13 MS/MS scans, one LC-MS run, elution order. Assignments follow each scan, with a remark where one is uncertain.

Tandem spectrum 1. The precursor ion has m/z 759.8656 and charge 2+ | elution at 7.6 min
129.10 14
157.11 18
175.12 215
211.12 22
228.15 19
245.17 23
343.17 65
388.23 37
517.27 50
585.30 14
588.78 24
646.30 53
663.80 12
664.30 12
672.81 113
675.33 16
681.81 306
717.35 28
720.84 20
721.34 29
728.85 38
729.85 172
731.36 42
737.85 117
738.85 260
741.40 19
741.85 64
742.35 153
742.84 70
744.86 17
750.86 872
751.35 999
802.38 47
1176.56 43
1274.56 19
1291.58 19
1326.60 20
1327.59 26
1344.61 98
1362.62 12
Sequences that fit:
- ARDMSRPTHYER 90%
Modifications: none
Precursor mass error: +0.6 ppm
Bond coverage: 4 of 11
Taxon: Akkermansia muciniphila
Fragment matches:
y1-H2O+: 157.11
y1+: 175.12
b2-NH3+: 211.12
b2+: 228.15
b3+: 343.17
y9++: 588.78
y10++: 646.30
b11-H2O++: 663.80
b11-NH3++: 664.30
b11++: 672.81
b6+: 717.35
parent-H2O++: 750.86
parent-NH3++: 751.35
y6+: 802.38
y9+: 1176.56
y10-NH3+: 1274.56
y10+: 1291.58
b11-H2O+: 1326.60
b11-NH3+: 1327.59
b11+: 1344.61

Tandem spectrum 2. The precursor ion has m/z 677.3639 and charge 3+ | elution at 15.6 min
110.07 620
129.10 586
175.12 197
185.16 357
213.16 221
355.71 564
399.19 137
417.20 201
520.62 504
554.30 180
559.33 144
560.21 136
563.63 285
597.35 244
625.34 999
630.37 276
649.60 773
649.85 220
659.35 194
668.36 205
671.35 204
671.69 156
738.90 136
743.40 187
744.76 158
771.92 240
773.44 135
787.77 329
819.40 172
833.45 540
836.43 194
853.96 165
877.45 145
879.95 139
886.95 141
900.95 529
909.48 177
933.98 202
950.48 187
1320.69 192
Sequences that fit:
- IVEEGPPDRVIDRPANPR 90%
Modifications: none
Precursor mass error: -0.3 ppm
Bond coverage: 7 of 17
Taxon: Akkermansia muciniphila
Fragment matches:
y1+: 175.12
a2+: 185.16
b2+: 213.16
y6++: 355.71
y5+: 554.30
y15+++: 563.63
y10++: 597.35
parent-H2O+++: 671.35
parent-NH3+++: 671.69
b13++: 738.90
y13-NH3++: 743.40
y14-NH3++: 771.92
b8-H2O+: 819.40
y15-NH3++: 836.43
b16++: 879.95
y16-NH3++: 900.95
y16++: 909.48
y17-NH3++: 950.48
b12+: 1320.69

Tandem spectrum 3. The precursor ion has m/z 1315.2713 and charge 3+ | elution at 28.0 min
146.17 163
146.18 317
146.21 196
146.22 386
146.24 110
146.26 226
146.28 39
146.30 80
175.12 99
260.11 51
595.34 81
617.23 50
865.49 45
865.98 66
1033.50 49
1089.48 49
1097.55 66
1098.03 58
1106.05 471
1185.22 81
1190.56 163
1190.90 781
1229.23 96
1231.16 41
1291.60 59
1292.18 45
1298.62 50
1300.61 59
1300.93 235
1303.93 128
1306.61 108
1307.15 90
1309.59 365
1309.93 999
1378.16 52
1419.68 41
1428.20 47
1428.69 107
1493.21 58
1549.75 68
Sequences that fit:
- MQDNQTELETTAAANDTSCSCPSARELAVTRFQQAR 60%
Fragment matches:
y1+: 175.12
b2+: 260.11
y10++: 595.34
b5+: 617.23
y15++: 865.49
y20-NH3++: 1097.55
y20++: 1106.05
y33+++: 1190.56
y24++: 1291.60
parent-NH3+++: 1309.59
parent-NH3+++ M+1: 1309.93
y27-NH3++: 1419.68
y27++: 1428.20

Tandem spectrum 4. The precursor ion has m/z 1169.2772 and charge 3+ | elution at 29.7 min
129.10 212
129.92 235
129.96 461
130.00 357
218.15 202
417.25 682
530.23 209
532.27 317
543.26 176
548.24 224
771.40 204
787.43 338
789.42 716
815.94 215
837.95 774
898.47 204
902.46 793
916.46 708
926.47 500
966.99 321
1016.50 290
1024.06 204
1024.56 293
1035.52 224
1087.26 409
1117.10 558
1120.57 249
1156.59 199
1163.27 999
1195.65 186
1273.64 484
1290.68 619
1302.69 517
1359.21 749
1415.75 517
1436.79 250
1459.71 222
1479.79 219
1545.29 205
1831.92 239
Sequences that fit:
- MDTSLKLHGLVAAVHTPFKADGSLNPSSVDAQAK 90%
Modifications: none
Precursor mass error: +1.8 ppm
Bond coverage: 17 of 33
Taxon: Akkermansia muciniphila
Fragment matches:
y1-H2O+: 129.10
y2+: 218.15
y4+: 417.25
b5-H2O+: 530.23
y5+: 532.27
b5+: 548.24
b7-H2O+: 771.40
b15++: 787.43
b7+: 789.42
b16++: 837.95
y9+: 902.46
y18++: 916.46
b8+: 926.47
y19++: 966.99
y10+: 1016.50
b19++: 1024.06
b19++ M+1: 1024.56
y20++: 1035.52
y32+++: 1087.26
b21++: 1117.10
y22++: 1120.57
parent-H2O+++: 1163.27
b11+: 1195.65
y13+: 1273.64
y26++: 1290.68
b25++: 1302.69
y27++: 1359.21
y28++: 1415.75
b14+: 1436.79
y15+: 1459.71
y29++: 1479.79
b30++: 1545.29
y18+: 1831.92

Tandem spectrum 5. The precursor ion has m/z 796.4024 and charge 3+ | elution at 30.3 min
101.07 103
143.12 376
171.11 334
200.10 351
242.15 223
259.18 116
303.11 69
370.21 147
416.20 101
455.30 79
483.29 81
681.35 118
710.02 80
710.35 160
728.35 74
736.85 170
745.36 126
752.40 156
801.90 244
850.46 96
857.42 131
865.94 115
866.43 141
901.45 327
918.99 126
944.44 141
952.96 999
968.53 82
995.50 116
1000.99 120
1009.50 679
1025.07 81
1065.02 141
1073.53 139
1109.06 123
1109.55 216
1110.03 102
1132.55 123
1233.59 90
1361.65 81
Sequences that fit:
- GLAQLCAQIQQTHQDASGSFRK 99%
Modifications: none
Precursor mass error: +1.8 ppm
Bond coverage: 13 of 21
Taxon: Akkermansia muciniphila
Fragment matches:
Q immonium: 101.07
a2+: 143.12
b2+: 171.11
int(AQ): 200.10
b3+: 242.15
int(CAQ): 303.11
b4+: 370.21
int(AQLC): 416.20
a5+: 455.30
b5+: 483.29
y13-NH3++: 736.85
y13++: 745.36
y7+: 752.40
y14++: 801.90
y15-NH3++: 857.42
y15++: 865.94
y16++: 901.45
y17-NH3++: 944.44
y17++: 952.96
y9+: 995.50
y18-NH3++: 1000.99
y18++: 1009.50
y19-NH3++: 1065.02
y19++: 1073.53
y20++: 1109.06
y10+: 1132.55
y11+: 1233.59
y12+: 1361.65

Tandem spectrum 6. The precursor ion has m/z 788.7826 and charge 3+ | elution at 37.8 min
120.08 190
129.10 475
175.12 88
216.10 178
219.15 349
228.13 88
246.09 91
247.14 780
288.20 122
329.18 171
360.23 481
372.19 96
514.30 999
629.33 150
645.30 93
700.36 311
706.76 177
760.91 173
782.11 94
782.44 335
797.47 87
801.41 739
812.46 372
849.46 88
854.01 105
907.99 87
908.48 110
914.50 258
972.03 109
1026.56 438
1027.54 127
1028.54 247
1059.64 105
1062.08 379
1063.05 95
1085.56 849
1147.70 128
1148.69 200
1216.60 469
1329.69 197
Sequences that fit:
- IKAPSAVPLRVDFAGGWLDVPR 60%
Fragment matches:
F immonium: 120.08
y1+: 175.12
y15++: 849.46
y19++: 1026.56
y20++: 1062.08

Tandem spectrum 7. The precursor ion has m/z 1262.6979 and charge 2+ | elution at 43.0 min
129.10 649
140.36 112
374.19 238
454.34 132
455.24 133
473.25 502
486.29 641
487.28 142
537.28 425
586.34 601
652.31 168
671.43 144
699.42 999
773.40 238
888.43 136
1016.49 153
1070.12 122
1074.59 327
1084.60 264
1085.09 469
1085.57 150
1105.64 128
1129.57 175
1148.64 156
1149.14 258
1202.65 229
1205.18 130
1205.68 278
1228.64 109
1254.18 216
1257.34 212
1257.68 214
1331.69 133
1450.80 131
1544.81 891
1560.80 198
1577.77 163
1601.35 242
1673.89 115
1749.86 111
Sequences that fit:
- DIKPGNILLTQEGAPVLIDFGASR 90%
Modifications: none
Precursor mass error: +4.6 ppm
Bond coverage: 10 of 23
Taxon: Akkermansia muciniphila
Fragment matches:
y5+: 537.28
y6+: 652.31
y10+: 1074.59
y21++: 1084.60
y22++: 1148.64
y22++ M+1: 1149.14
y12+: 1202.65
y23++: 1205.18
y23++ M+1: 1205.68
parent-NH3++: 1254.18
y13+: 1331.69
b14+: 1450.80
y15+: 1560.80
y16+: 1673.89
Likely co-fragmented peptide: MNKVLIPTKLSDVAANTLKTAGYEVIQDADTPLEK, charge 3, m/z 1263.01; its peaks: b3+ 374.19, b4+ 473.25, y4+ 486.29, b5+ 586.34, b6+ 699.42, y7+ 773.40, y8+ 888.43, y9+ 1016.49, y10+ 1129.57, y11+ 1228.64, y14+ 1577.77, y16+ 1749.86

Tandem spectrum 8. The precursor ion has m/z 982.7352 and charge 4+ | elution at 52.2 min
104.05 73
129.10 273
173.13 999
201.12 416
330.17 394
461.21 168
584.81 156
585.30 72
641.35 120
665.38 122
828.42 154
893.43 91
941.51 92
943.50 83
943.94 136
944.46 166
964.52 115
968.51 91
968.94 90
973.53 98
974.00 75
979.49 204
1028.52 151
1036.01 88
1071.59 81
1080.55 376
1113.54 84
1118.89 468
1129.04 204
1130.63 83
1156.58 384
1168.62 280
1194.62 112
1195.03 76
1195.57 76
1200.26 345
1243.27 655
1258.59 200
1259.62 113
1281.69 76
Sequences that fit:
- TVEMLDGVQARLVGAMGELATMEEDLPKYDAKGYAR 90%
Modifications: none
Precursor mass error: -2.5 ppm
Bond coverage: 14 of 35
Taxon: Akkermansia muciniphila
Fragment matches:
M immonium: 104.05
a2+: 173.13
b2+: 201.12
b3+: 330.17
b4+: 461.21
y10++: 584.81
y11++: 641.35
y6+: 665.38
y15++: 893.43
y16++: 943.94
y28+++: 1028.52
y18++: 1036.01
y30+++: 1080.55
y31+++: 1118.89
y20++: 1129.04
y32+++: 1156.58
y10+: 1168.62
y33+++: 1200.26
y34+++: 1243.27
y23++: 1258.59
y11+: 1281.69

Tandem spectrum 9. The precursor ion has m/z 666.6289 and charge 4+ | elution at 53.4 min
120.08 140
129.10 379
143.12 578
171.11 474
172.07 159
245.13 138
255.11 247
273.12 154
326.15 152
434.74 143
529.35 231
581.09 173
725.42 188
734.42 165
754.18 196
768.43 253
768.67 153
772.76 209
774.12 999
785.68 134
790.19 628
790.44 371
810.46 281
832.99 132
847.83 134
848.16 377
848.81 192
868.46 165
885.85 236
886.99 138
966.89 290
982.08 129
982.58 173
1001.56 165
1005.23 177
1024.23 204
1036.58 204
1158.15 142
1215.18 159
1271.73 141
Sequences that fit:
- GNTAPFLAQVKTLIDLLHEVKAER 90%
Modifications: none
Precursor mass error: +2.2 ppm
Bond coverage: 6 of 23
Taxon: Akkermansia muciniphila
Fragment matches:
F immonium: 120.08
b2+: 172.07
a3+: 245.13
b3-H2O+: 255.11
b3+: 273.12
b4-H2O+: 326.15
y7++: 434.74
y20+++: 774.12
y14++: 832.99
y7+: 868.46
y17++: 982.08
y17++ M+1: 982.58

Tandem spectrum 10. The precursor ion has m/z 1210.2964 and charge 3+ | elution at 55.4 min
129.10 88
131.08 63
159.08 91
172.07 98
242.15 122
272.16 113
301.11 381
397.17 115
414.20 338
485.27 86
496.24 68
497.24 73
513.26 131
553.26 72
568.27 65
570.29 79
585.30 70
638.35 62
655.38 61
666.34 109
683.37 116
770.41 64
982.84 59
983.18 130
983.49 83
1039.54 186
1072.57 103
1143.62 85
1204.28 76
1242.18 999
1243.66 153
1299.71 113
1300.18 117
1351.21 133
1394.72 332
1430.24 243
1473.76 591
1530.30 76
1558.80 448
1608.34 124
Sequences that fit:
- GNELVGLSASCDPSAQKVLAVTHTMISRFLEQAR 90%
Modifications: none
Precursor mass error: +4.7 ppm
Bond coverage: 11 of 33
Taxon: Akkermansia muciniphila
Fragment matches:
int(SA-CO): 131.08
int(SA): 159.08
b2+: 172.07
int(LSA): 272.16
b3+: 301.11
b4-NH3+: 397.17
b4+: 414.20
a5+: 485.27
b5-NH3+: 496.24
b5+: 513.26
b6-NH3+: 553.26
b6+: 570.29
a7+: 655.38
b7-NH3+: 666.34
b7+: 683.37
b8+: 770.41
parent-H2O+++: 1204.28
y22++: 1242.18
y23++: 1299.71
y24++: 1351.21
y25++: 1394.72
y26++: 1430.24
y27++: 1473.76
y28++: 1530.30
y29++: 1558.80
y30++: 1608.34

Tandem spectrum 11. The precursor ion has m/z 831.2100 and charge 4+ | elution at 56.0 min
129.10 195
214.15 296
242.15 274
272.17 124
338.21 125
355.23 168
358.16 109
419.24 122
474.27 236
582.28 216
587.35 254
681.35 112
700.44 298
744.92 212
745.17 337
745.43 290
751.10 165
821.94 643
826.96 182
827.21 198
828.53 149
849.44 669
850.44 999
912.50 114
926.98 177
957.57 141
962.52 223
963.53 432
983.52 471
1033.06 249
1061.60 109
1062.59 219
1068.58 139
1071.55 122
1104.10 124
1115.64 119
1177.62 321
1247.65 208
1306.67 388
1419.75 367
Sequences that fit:
- MVDIRDILDENTRLPALVAASAEKLLGLER 90%
Modifications: none
Precursor mass error: -0.5 ppm
Bond coverage: 12 of 29
Taxon: Akkermansia muciniphila
Fragment matches:
int(VAA): 242.15
int(ALVA): 355.23
int(LDE): 358.16
y4+: 474.27
y5+: 587.35
y6+: 700.44
y27++++: 744.92
y27++++ M+1: 745.17
y27++++ M+2: 745.43
y21+++: 751.10
parent-NH3++++: 826.96
parent-NH3++++ M+1: 827.21
y7+: 828.53
b25+++: 912.50
b16++: 926.98
y8+: 957.57
b17++: 983.52
b18++: 1033.06
b19++: 1068.58
b9+: 1071.55
b20++: 1104.10
y10+: 1115.64
b23++: 1247.65

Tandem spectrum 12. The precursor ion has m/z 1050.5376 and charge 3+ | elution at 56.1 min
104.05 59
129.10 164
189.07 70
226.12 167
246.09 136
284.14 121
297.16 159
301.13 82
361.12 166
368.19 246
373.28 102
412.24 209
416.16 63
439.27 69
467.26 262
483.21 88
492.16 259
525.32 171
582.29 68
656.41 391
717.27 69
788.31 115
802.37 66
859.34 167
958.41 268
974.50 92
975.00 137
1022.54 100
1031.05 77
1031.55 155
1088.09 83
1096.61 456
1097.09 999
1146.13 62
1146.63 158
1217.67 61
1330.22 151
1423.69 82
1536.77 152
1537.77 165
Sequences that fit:
- MGGMDPQAAVPGGTGLGFDELLEHIPWKIL 90%
Modifications: none
Precursor mass error: +5.8 ppm
Bond coverage: 9 of 29
Taxon: Akkermansia muciniphila
Fragment matches:
M immonium: 104.05
b2+: 189.07
b3+: 246.09
int(PQA): 297.16
int(GGMD): 361.12
int(PQAA): 368.19
y3+: 373.28
int(PWK): 412.24
int(PQAAV): 467.26
b5+: 492.16
int(IPWK): 525.32
y5+: 656.41
b7+: 717.27
b8+: 788.31
b9+: 859.34
b10+: 958.41
y21++: 1146.13
y21++ M+1: 1146.63

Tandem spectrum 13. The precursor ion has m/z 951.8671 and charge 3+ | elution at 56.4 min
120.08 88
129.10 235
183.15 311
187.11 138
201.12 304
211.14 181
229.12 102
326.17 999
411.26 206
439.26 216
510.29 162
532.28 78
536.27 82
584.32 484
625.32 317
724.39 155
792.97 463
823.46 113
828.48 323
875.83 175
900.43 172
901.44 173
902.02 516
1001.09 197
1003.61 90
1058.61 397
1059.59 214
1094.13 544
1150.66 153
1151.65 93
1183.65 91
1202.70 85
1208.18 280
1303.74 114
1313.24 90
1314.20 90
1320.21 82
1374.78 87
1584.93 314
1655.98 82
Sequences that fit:
- EVPLDIADVVFAPIATAQFVLNRQVK 99%
Modifications: none
Precursor mass error: -0.2 ppm
Bond coverage: 14 of 25
Taxon: Akkermansia muciniphila
Fragment matches:
F immonium: 120.08
y1-H2O+: 129.10
int(PL-CO): 183.15
a2+: 201.12
int(PL): 211.14
b2+: 229.12
b3+: 326.17
a4+: 411.26
b4+: 439.26
int(PLDIA): 510.29
b5-H2O+: 536.27
int(PLDIAD): 625.32
y14++: 792.97
y15++: 828.48
y24+++: 875.83
y16++: 902.02
y18++: 1001.09
y8+: 1003.61
y19++: 1058.61
y20++: 1094.13
y21++: 1150.66
y10+: 1202.70
y22++: 1208.18
y11+: 1303.74
y24++: 1313.24
y12+: 1374.78
y14+: 1584.93
y15+: 1655.98

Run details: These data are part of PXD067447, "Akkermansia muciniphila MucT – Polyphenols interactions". The sample was obtained from Akkermansia muciniphila ATCC BAA-835. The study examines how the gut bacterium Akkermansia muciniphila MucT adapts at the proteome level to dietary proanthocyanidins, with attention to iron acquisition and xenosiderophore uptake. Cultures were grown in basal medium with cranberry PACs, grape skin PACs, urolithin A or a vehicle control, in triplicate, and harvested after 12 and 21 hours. The sample: strain: MucT (ATCC BAA-835); material: cells; medium: basal medium; treatment: vehicle control; time: 21 h. The digestion used trypsin. Mass spectrometer Orbitrap Exploris 480, fragmentation HCD.